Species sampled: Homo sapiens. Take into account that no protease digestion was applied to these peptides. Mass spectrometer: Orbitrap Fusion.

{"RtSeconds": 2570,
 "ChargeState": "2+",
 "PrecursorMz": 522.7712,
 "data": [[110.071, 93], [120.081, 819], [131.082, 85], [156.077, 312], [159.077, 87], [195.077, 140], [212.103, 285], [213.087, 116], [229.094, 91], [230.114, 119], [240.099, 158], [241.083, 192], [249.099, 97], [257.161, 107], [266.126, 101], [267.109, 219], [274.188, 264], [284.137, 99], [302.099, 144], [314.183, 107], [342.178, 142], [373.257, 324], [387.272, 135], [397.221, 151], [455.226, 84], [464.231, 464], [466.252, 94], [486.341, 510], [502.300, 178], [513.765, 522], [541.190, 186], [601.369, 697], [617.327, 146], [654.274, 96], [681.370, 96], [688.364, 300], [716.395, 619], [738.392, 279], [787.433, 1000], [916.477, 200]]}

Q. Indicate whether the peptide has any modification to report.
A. No reportable modification.

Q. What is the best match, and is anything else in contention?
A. {"QEADDIVRV": "99%"}

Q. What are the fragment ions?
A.
- 787.433: y7
- 601.369: y5
- 716.395: y6
- 513.765: precursor-18^2+
- 486.341: y4
- 464.231: b8^2+
- 373.257: y3
- 274.188: y2
- 916.477: y8
- 241.083: b2-17
- 541.190: b5-18
- 240.099: b2-18
- 302.099: int ADD
- 230.114: a2
- 257.161: y2-17
- 654.274: b6-18
- 455.226: b8-18^2+

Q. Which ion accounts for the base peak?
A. m/z 787.433 is assigned as y7, that is, the last 7 residues (ADDIVRV), charge 1+.

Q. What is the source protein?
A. Laminin subunit gamma-1 (LAMC1, P11047), residues 1192 to 1200.

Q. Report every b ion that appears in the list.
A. b8.

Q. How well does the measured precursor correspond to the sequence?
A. That is an error of +3.0 ppm, since the calculated m/z is 522.7696.